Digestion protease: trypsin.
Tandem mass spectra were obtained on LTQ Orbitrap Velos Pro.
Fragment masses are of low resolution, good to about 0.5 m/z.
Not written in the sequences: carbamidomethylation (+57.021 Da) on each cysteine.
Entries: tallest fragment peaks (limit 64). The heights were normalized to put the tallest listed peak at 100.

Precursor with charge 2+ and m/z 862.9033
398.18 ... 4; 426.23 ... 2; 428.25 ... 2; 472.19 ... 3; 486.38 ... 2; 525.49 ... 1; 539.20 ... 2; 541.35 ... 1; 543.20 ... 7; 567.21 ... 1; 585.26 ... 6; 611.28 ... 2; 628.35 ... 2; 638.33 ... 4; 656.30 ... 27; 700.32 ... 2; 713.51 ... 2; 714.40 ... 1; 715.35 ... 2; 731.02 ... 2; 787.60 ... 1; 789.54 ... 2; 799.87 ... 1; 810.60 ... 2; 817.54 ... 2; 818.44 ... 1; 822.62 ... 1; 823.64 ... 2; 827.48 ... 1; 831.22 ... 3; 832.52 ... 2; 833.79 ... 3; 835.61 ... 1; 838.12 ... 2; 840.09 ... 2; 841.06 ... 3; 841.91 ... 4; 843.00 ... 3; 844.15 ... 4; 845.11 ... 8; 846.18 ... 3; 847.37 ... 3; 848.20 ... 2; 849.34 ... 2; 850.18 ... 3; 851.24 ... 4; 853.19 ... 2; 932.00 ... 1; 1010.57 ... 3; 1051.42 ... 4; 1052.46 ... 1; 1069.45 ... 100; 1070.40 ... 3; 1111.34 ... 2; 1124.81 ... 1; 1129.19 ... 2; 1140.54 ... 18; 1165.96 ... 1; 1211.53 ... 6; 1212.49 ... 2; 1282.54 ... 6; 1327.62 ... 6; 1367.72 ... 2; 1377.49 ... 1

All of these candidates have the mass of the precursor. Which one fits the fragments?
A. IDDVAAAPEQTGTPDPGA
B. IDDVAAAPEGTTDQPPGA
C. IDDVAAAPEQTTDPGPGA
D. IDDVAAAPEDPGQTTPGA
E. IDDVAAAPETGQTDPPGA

Select C (IDDVAAAPEQTTDPGPGA).

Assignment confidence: firm, 99%
Fragment assignments: 398.18 [y5], 585.26 [b6], 628.35 [a7], 638.33 [b7-H2O], 656.30 [b7], 715.35 [y8], 1010.57 [b10], 1051.42 [y11-H2O], 1069.45 [y11], 1070.40 [y11 isotope], 1140.54 [y12], 1211.53 [y13], 1282.54 [y14], 1327.62 [b13]